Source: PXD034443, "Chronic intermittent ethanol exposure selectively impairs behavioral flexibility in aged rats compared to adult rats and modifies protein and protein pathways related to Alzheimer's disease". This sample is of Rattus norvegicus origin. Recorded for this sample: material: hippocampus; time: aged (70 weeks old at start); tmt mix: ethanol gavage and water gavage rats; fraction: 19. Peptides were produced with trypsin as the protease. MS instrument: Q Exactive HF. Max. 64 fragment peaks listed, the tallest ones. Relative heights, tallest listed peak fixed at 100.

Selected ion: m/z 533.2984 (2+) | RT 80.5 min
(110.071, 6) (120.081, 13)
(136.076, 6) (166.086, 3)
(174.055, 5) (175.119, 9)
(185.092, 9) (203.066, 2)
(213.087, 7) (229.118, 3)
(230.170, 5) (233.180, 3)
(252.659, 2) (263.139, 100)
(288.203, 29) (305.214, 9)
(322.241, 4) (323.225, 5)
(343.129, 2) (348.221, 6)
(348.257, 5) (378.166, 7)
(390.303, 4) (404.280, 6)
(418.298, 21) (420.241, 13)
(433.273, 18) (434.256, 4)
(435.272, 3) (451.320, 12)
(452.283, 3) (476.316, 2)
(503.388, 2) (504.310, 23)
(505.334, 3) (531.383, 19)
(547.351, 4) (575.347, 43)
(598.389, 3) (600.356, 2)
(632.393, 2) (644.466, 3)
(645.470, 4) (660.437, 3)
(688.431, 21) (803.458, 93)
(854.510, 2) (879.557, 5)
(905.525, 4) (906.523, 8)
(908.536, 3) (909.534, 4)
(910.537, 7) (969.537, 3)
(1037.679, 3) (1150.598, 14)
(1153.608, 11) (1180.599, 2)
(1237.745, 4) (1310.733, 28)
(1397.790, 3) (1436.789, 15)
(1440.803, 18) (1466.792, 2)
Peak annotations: y1 = 166.086, y2 = 263.139, y3 = 378.166, b1 = 433.273, b2 = 504.310, b3 = 575.347, b4 = 688.431, b5 = 803.458, a2 = 476.316, a3 = 547.351, a4 = 660.437, int(DP-CO) = 185.092, int(DP) = 213.087, int(LD) = 229.118, F immonium = 120.081, whole tag = 305.214
Leading candidate: [TMTpro]-QAALDPF, 98%
Modifications: a TMTpro tag on the N-terminus
Elemental formula: C43[13C]7H77N9[15N]2O14
Theoretical neutral mass: 1064.5827 Da
Precursor error: -0.4 ppm
Share of listed intensity explained: 52%
Backbone bonds with an ion: 6 of 6
Organism: Rattus norvegicus
Neutral mass: 1064.582 Da
Residues whose order the peaks leave open: none